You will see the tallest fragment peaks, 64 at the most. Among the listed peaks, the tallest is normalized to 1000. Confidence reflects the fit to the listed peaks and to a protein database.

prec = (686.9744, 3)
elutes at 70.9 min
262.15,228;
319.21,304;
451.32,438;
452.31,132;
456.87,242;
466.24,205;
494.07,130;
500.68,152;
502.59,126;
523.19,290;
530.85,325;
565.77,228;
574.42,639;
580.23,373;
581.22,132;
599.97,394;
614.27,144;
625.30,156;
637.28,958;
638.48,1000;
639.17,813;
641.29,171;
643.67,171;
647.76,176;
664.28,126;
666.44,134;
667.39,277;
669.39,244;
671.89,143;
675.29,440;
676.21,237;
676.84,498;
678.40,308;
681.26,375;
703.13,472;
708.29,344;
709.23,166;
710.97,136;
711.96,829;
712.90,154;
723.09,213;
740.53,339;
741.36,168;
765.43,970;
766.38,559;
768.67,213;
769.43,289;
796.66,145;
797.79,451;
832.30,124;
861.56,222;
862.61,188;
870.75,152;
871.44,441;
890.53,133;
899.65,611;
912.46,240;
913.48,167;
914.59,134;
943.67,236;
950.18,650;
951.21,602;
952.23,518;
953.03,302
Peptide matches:
#1 (+304.21)-FSSC(+45.99)GGGGGSFGAGGGFGSR (confidence 99%)
Modified residues: a TMTpro tag on the N-terminus and methylthio (MMTS) blocking on C4
Molecular formula: C80[13C]7H128N24[15N]2O28S2
Precursor error: +0.3 ppm
Protein: Keratin, type II cytoskeletal 1 (KRT1, P04264)
Location: 46-65
Protein's organism: Homo sapiens
Measured neutral mass: 2057.901 Da
Residues the ladder does not order: F1-G5, S19-R20
Ion assignments:
mz,ion
262.15,y2+
319.21,y3+
456.87,y10++
466.24,y4+
500.68,y11++
523.19,y5+
574.42,b10++
580.23,y6+
581.22,y6+ 13C
614.27,y15++
637.28,y7+
647.76,b11++
667.39,b12-H2O++
681.26,parent-H2O+++
708.29,y8+
709.23,y8+ 13C
711.96,b13++
740.53,b14++
765.43,y9+
766.38,y9+ 13C
797.79,b16++
832.30,b5+
890.53,b18-H2O++
899.65,b18++
912.46,y10+
913.48,y10+ 13C

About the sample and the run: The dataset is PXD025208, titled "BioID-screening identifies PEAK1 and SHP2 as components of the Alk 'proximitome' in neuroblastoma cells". Derived from Homo sapiens. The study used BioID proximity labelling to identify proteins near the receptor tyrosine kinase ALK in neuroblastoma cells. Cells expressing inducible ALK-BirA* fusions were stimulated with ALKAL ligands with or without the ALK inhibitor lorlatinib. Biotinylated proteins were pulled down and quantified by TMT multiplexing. Conditions of this sample: strain: neuroblastoma cell line expressing inducible ALK-BirA*; material: cells; extract: streptavidin pull-down of biotinylated proteins. Proteolytic enzyme: trypsin. Recorded with CID fragmentation (instrument: Orbitrap Fusion Lumos). Fragment masses are of low resolution, good to about 0.5 m/z.